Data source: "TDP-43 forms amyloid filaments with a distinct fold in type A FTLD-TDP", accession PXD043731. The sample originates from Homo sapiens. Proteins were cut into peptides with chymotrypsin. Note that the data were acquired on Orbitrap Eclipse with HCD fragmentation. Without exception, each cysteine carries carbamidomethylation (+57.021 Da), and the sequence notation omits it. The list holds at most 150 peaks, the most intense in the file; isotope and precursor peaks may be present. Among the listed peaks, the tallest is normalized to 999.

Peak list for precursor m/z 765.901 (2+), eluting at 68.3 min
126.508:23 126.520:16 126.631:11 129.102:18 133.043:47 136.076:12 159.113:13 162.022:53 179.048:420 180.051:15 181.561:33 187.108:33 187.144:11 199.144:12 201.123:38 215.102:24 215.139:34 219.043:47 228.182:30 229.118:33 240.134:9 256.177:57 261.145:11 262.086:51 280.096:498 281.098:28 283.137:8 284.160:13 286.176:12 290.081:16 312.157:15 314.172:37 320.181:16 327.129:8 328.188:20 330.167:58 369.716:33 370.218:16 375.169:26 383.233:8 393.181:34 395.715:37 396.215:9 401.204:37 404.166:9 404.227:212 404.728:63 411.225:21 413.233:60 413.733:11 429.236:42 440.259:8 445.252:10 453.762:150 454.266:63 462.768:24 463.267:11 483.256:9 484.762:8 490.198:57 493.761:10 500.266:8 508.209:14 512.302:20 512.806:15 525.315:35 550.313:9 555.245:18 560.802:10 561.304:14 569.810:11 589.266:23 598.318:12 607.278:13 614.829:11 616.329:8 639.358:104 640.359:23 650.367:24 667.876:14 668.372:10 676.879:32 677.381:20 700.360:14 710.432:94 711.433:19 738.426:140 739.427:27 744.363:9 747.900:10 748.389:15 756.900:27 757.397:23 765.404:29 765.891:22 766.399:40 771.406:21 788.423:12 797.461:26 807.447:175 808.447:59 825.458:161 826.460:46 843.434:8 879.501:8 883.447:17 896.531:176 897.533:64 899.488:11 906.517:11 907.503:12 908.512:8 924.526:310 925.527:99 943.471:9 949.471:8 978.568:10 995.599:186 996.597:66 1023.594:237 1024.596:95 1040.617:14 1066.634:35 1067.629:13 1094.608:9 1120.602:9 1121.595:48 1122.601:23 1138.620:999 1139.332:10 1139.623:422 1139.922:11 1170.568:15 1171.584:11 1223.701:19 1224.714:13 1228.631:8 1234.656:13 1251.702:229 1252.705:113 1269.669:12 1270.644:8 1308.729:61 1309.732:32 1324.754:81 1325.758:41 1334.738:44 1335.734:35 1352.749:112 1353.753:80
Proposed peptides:
1) RVPTANVSVVDLTC | confident, 99%
Calculated mass: 1529.7872 Da; Bond coverage: 10 of 13; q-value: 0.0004; From protein: Glyceraldehyde-3-phosphate dehydrogenase (GAPDH, P04406); Location: 234-247; Taxon: Homo sapiens; Precursor neutral mass: 1529.787 Da
Annotated peaks:
y1: 179.05
y2: 280.10
y3: 393.18
y4: 508.21
y5: 607.28
b2: 256.18
b5: 525.32
b6: 639.36
b7: 738.43
b7^2: 369.72
b8: 825.46
b8^2: 413.23
b9: 924.53
b9^2: 462.77
b10: 1023.59
b10^2: 512.30
b11: 1138.62
b11^2: 569.81
b12: 1251.70
b13: 1352.75
b13^2: 676.88
y2-H2O: 262.09
y3-H2O: 375.17
y4-H2O: 490.20
y5-H2O: 589.27
b8-H2O: 807.45
b8-H2O^2: 404.23
b9-H2O: 906.52
b9-NH3: 907.50
b9-H2O^2: 453.76
b11-H2O: 1120.60
b11-NH3: 1121.60
b11-NH3^2: 561.30
b13-H2O: 1334.74
b13-H2O^2: 667.88
a2: 228.18
a7: 710.43
a8: 797.46
a9: 896.53
a10: 995.60
a13: 1324.75
p-H2O^2: 756.90
VS-CO internal: 159.11
VS internal: 187.11
LT-CO internal: 187.14
VV internal: 199.14
DL-CO internal: 201.12
VD internal: 215.10
LT internal: 215.14
DL internal: 229.12
VSV internal: 286.18
DLT-H2O internal: 312.16
VVD internal: 314.17
VDL internal: 328.19
DLT internal: 330.17
SVVD internal: 401.20
VDLT internal: 429.24
PTANV internal: 483.26
immonium C(cam): 133.04
y1 iso1: 180.05
y2 iso1: 281.10
b7^2 iso1: 370.22
b8-H2O^2 iso1: 404.73
b8^2 iso1: 413.73
b9-H2O^2 iso1: 454.27
b9^2 iso1: 463.27
b10^2 iso1: 512.81
b6 iso1: 640.36
b13-H2O^2 iso1: 668.37
b13^2 iso1: 677.38
a7 iso1: 711.43
b7 iso1: 739.43
p-H2O^2 iso1: 757.40
b8-H2O iso1: 808.45
b8 iso1: 826.46
a9 iso1: 897.53
b9-NH3 iso1: 908.51
b9 iso1: 925.53
a10 iso1: 996.60
b10 iso1: 1024.60
b11-NH3 iso1: 1122.60
b11 iso1: 1139.62
b12 iso1: 1252.71
a13 iso1: 1325.76
b13-H2O iso1: 1335.73
b13 iso1: 1353.75